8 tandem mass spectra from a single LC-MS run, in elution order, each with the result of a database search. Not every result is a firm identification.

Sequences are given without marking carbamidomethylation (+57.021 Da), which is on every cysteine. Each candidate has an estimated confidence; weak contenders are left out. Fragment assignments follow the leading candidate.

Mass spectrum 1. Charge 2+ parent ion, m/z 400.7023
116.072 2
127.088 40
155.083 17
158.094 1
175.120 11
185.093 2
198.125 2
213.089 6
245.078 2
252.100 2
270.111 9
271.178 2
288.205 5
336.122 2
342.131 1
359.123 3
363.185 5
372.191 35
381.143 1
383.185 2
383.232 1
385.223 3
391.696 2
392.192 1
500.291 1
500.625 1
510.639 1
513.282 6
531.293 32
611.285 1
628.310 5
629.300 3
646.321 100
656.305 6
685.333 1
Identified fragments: 175.12 [y1 +R], 288.21 [y2 +I], 531.29 [y4 +EN], 646.32 [y5 +D], 372.19 [y6^2+ +P], 155.08 [b2 +GP], 270.11 [b3 +D], 158.09 [y1-17], 271.18 [y2-17], 385.22 [y3-17], 513.28 [y4-18], 628.31 [y5-18], 629.30 [y5-17], 363.19 [y6-18^2+], 252.10 [b3-18], 381.14 [b4-18], 127.09 [a2], 391.70 [p-18^2+], 392.19 [p-17^2+], 185.09 [internal-PD-28], 213.09 [internal-PD], 245.08 [internal-DE], 342.13 [internal-PDE], 359.12 [internal-DEN]
Ranking:
1. GPDENIR, 99%
Formula: C32H53N11O13 | Mass error: +9.5 ppm | Matched intensity: 93%

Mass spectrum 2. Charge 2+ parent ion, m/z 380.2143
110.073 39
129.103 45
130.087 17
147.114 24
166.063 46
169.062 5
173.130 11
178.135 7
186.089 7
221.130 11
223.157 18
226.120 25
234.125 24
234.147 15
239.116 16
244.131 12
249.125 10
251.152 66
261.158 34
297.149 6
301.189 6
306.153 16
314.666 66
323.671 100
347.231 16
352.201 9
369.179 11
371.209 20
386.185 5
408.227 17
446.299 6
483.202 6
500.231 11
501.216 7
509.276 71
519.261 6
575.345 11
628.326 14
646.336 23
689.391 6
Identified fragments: 147.11 [y1 +K], 261.16 [y2 +N], 408.23 [y3 +F], 509.28 [y4 +T], 646.34 [y5 +H], 323.67 [y5^2+], 251.15 [b2 +IH], 352.20 [b3 +T], 129.10 [y1-18], 130.09 [y1-17], 244.13 [y2-17], 628.33 [y5-18], 314.67 [y5-18^2+], 223.16 [a2], 371.21 [p-18^2+], 221.13 [internal-TF-28], 239.12 [internal-HT], 249.13 [internal-TF], 386.19 [internal-HTF], 500.23 [internal-HTFN], 110.07 [imm H]
Ranking:
1. IHTFNK, 99%
Formula: C35H54N10O9 | Mass error: +8.6 ppm | Matched intensity: 73%
Apparently also in the isolation window: ANEVISK, charge 2, m/z 380.72; its peaks: 186.09 [b2], 234.15 [y2], 347.23 [y3], 446.30 [y4], 575.35 [y5], 689.39 [y6]

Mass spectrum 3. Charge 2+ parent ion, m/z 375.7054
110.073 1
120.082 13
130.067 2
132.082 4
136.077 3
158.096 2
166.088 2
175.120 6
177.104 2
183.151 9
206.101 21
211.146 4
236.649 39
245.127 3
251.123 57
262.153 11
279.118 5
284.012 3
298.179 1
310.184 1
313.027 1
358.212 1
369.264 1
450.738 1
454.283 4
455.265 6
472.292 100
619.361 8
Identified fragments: 175.12 [y1 +R], 262.15 [y2 +S], 472.29 [y4 +PI], 236.65 [y4^2+], 619.36 [y5 +F], 310.18 [y5^2+], 279.12 [b2 +MF], 158.10 [y1-17], 245.13 [y2-17], 358.21 [y3-17], 454.28 [y4-18], 455.27 [y4-17], 251.12 [a2], 183.15 [internal-PI-28], 211.15 [internal-PI], 298.18 [internal-PIS], 120.08 [imm F]
Ranking:
1. MFPISR, 90%
Formula: C34H55N9O8S | Mass error: +9.1 ppm | Matched intensity: 87%

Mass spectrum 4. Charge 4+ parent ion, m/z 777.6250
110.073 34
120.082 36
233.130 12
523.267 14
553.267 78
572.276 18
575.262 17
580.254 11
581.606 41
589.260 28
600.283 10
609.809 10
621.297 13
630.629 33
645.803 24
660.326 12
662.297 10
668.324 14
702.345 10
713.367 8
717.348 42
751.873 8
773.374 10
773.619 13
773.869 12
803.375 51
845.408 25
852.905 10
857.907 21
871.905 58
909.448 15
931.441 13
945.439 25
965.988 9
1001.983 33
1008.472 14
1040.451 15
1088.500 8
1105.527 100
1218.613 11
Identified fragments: 523.27 [y4], 660.33 [y5 +H], 717.35 [y6 +G], 845.41 [y7 +Q], 1008.47 [y8 +Y], 1105.53 [y9 +P], 553.27 [y9^2+], 1218.61 [y10 +L], 609.81 [y10^2+], 751.87 [y12^2+ +HF], 852.91 [y14^2+ +SD], 909.45 [y15^2+ +L], 965.99 [y16^2+ +L], 773.37 [y19^3+ +YSH], 662.30 [b5], 1040.45 [b8 +QYS], 589.26 [b9^2+ +H], 645.80 [b10^2+ +L], 702.35 [b11^2+ +L], 803.38 [b13^2+ +SD], 871.91 [b14^2+ +H], 581.61 [b14^3+], 945.44 [b15^2+ +F], 630.63 [b15^3+], 1001.98 [b16^2+ +L], 668.32 [b16^3+], 1088.50 [y9-17], 580.25 [b9-18^2+], 110.07 [imm H], 120.08 [imm F]
Ranking:
1. FENRDQYSHLLSDHFLPYQGHNSFR, 99%
Formula: C140H195N41O41 | Mass error: +8.8 ppm | Matched intensity: 85%

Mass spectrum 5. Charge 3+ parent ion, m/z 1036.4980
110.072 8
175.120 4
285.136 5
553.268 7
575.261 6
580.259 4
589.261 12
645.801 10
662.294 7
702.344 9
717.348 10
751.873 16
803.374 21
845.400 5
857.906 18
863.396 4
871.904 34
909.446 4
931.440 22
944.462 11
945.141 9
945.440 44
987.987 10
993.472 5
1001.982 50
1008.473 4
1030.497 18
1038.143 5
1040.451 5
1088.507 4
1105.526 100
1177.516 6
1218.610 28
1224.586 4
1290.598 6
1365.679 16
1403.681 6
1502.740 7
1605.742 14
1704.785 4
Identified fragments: 175.12 [y1 +R], 717.35 [y6], 845.40 [y7 +Q], 1008.47 [y8 +Y], 1105.53 [y9 +P], 553.27 [y9^2+], 1218.61 [y10 +L], 1365.68 [y11 +F], 1502.74 [y12 +H], 751.87 [y12^2+], 909.45 [y15^2+ +LSD], 944.46 [y23^3+], 662.29 [b5], 1040.45 [b8 +QYS], 1177.52 [b9 +H], 589.26 [b9^2+], 1290.60 [b10 +L], 645.80 [b10^2+], 1403.68 [b11 +L], 702.34 [b11^2+], 1605.74 [b13 +SD], 803.37 [b13^2+], 871.90 [b14^2+ +H], 945.44 [b15^2+ +F], 1001.98 [b16^2+ +L], 1224.59 [b20^2+], 1088.51 [y9-17], 580.26 [b9-18^2+], 863.40 [b14-17^2+], 993.47 [b16-17^2+], 1030.50 [p-18^3+], 285.14 [internal-HF], 110.07 [imm H]
Ranking:
1. FENRDQYSHLLSDHFLPYQGHNSFR, 99%
Formula: C140H195N41O41 | Mass error: +9.2 ppm | Matched intensity: 87%

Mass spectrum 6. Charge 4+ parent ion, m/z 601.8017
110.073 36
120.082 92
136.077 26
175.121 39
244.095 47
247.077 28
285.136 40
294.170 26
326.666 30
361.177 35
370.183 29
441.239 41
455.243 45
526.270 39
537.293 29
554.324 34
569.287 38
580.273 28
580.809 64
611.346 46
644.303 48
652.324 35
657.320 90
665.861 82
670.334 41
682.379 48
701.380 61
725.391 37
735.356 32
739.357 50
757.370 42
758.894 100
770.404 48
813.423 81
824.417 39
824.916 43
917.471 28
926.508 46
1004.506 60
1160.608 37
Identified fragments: none
Ranking: no reliable match

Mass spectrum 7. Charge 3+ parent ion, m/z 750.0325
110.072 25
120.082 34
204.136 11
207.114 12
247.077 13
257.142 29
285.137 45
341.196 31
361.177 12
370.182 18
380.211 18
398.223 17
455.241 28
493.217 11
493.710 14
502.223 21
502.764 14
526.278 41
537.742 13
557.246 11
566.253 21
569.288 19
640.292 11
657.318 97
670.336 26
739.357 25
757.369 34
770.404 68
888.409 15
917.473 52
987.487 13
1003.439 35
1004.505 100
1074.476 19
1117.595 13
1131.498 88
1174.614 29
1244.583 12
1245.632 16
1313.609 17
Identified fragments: 204.14 [y2 +GK], 341.20 [y3 +H], 526.28 [y5 +AN], 657.32 [y6 +M], 770.40 [y7 +I], 917.47 [y8 +F], 1004.51 [y9 +S], 1117.60 [y10 +L], 1174.61 [y11 +G], 285.14 [b2 +HF], 398.22 [b3 +I], 455.24 [b4 +G], 569.29 [b5 +N], 670.34 [b6 +T], 757.37 [b7 +S], 888.41 [b8 +M], 1003.44 [b9 +D], 502.22 [b9^2+], 1074.48 [b10 +A], 537.74 [b10^2+], 1131.50 [b11 +G], 566.25 [b11^2+], 1244.58 [b12 +L], 640.29 [y6-17], 987.49 [y9-17], 380.21 [b3-18], 739.36 [b7-18], 370.18 [b7-18^2+], 493.22 [b9-18^2+], 493.71 [b9-17^2+], 557.25 [b11-18^2+], 1313.61 [b13-18], 257.14 [a2], 247.08 [internal-MD], 110.07 [imm H], 120.08 [imm F]
Ranking:
1. HFIGNTSMDAGLSFIMANHGK, 99%
Formula: C98H150N28O29S2 | Mass error: +8.5 ppm | Matched intensity: 95%

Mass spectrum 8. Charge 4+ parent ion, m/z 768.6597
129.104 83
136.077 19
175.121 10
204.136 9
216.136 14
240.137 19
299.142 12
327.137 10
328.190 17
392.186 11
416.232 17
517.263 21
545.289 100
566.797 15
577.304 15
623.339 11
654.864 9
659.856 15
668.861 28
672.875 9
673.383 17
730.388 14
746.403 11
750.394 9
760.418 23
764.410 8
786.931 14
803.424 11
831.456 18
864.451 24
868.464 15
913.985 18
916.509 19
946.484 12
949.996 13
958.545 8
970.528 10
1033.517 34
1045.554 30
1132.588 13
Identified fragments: 175.12 [y1 +R], 545.29 [y4 +PSW], 673.38 [y5 +K], 760.42 [y6 +S], 831.46 [y7 +A], 416.23 [y7^2+], 946.48 [y8 +D], 1033.52 [y9 +S], 517.26 [y9^2+], 1132.59 [y10 +V], 566.80 [y10^2+], 623.34 [y11^2+ +L], 672.88 [y12^2+ +V], 730.39 [y13^2+ +D], 786.93 [y14^2+ +L], 868.46 [y15^2+ +Y], 950.00 [y16^2+ +Y], 746.40 [b6], 803.42 [b7 +G], 916.51 [b8 +L], 1045.55 [b9 +E], 668.86 [b11^2+ +KY], 750.39 [b12^2+ +Y], 864.45 [b14^2+ +LD], 913.99 [b15^2+ +V], 970.53 [b16^2+ +L], 328.19 [y5-18^2+], 659.86 [b11-18^2+], 764.41 [p-17^4+], 216.14 [internal-SK], 299.14 [internal-YY-28], 327.14 [internal-YY], 392.19 [internal-YLD], 136.08 [imm Y]
Ranking:
1. ANLRQYGLEKYYLDVLVSDASKPSWR, 99%
Formula: C140H215N37O41 | Mass error: +7.2 ppm | Matched intensity: 82%

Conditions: The origin of the sample is Homo sapiens. Digestion protease: trypsin. Peptide fragmentation: HCD.